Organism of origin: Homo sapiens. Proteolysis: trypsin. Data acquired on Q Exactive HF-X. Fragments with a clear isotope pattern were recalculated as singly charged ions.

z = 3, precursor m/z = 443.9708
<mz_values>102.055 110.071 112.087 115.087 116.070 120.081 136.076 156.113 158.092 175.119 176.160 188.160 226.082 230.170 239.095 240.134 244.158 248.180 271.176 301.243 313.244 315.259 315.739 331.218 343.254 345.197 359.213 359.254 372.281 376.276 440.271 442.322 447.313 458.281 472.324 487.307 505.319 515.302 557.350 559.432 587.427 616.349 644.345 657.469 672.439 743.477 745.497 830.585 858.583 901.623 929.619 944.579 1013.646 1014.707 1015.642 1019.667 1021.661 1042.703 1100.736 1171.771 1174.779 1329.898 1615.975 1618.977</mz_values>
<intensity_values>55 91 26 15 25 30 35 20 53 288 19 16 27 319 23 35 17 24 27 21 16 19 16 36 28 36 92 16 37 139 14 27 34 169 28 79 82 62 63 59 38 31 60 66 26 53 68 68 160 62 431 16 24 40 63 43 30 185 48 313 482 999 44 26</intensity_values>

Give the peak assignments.
175.119 y_1 +R, 472.324 y_4 +ALI, 672.439 y_6 +SL, 743.477 y_7 +A, 587.427 b_1 +(+229.16)-K(+229.16), 745.497 b_3 +AS, 858.583 b_4 +L, 929.619 b_5 +A, 1042.703 b_6 +L, 158.092 y_1-NH3, 271.176 y_2-NH3, 559.432 a_1, 830.585 a_4, 901.623 a_5, 1014.707 a_6, 1329.898 precursor, 112.087 imm. R-NH3, 230.170 cleaved tag

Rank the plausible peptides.
(+229.16)-K(+229.16)ASLALIR (prob. 99%)

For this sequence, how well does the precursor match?
The m/z should be 443.9709 in theory, so the error is -0.3 ppm.

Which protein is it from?
E3 ubiquitin-protein ligase HECTD1 (HECTD1, Q9ULT8), residues 542 to 549.

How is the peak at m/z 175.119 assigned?
The annotation at m/z 175.119 is y_1, which stands for the last residue (R), charge 1+.

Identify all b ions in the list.
b1, b3, b4, b5 and b6.